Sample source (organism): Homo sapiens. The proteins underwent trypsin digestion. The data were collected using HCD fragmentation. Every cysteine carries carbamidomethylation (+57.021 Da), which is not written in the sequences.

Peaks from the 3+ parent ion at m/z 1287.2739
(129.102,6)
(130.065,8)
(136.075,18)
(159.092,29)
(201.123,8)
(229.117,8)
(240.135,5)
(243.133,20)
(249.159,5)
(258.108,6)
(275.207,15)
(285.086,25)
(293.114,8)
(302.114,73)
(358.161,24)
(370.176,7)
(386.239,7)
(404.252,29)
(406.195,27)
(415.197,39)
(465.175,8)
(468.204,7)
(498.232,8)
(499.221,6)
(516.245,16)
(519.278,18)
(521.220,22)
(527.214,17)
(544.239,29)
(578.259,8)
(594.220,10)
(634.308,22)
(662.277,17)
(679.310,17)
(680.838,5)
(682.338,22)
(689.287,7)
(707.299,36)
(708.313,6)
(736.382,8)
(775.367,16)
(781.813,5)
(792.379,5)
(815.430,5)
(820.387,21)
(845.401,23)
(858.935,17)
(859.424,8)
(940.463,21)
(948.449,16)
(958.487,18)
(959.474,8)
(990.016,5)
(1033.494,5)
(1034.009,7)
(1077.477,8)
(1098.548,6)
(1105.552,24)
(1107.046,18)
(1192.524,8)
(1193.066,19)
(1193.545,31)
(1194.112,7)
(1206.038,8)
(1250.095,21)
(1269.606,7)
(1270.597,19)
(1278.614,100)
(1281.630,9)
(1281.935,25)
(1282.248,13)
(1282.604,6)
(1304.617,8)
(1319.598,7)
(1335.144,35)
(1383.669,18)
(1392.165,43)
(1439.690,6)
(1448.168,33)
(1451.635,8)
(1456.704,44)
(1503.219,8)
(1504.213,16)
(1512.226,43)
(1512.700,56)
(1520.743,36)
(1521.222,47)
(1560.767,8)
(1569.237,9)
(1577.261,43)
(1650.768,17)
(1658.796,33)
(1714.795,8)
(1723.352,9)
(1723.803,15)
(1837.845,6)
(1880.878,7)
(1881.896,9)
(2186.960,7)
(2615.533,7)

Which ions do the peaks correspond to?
[(275.207, "y2"), (404.252, "y3"), (519.278, "y4"), (682.338, "y5"), (845.401, "y6"), (958.487, "y7"), (1105.552, "y8"), (736.382, "y11^2"), (815.430, "y13^2"), (858.935, "y14^2"), (940.463, "y15^2"), (1107.046, "y18^2"), (1193.066, "y20^2"), (1250.095, "y21^2"), (1278.614, "y22^2"), (1335.144, "y23^2"), (1392.165, "y24^2"), (1456.704, "y25^2"), (1577.261, "y27^2"), (1658.796, "y28^2"), (302.114, "b2"), (415.197, "b3"), (544.239, "b4"), (707.299, "b5"), (820.387, "b6"), (948.449, "b7"), (1077.477, "b8"), (1304.617, "b10"), (129.102, "y1-H2O"), (386.239, "y3-H2O"), (1098.548, "y18-NH3^2"), (1269.606, "y22-H2O^2"), (1383.669, "y24-NH3^2"), (1448.168, "y25-NH3^2"), (1512.226, "y26-NH3^2"), (1714.795, "y29-NH3^2"), (689.287, "b5-H2O"), (516.245, "a4"), (679.310, "a5"), (201.123, "DL-CO internal"), (229.117, "DL internal"), (243.133, "LE internal"), (258.108, "QE internal"), (293.114, "EY internal"), (358.161, "DLE internal"), (406.195, "LEY internal"), (521.220, "DLEY internal"), (136.075, "immonium Y"), (159.092, "immonium W")]

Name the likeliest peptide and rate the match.
WDLEYLQENIGNGDFSVYSASTHKFLYYDEKK
Certainty: 98%

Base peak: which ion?
Identity of m/z 1278.614: y22^2 - the last 22 residues (GNGDFSVYSASTHKFLYYDEKK), charge 2+.

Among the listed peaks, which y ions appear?
y2, y3, y4, y5, y6, y7, y8, y11, y13, y14, y15, y18, y20, y21, y22, y23, y24, y25, y27 and y28.

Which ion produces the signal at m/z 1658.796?
m/z 1658.796: y28^2, the last 28 residues (YLQENIGNGDFSVYSASTHKFLYYDEKK), charge 2+.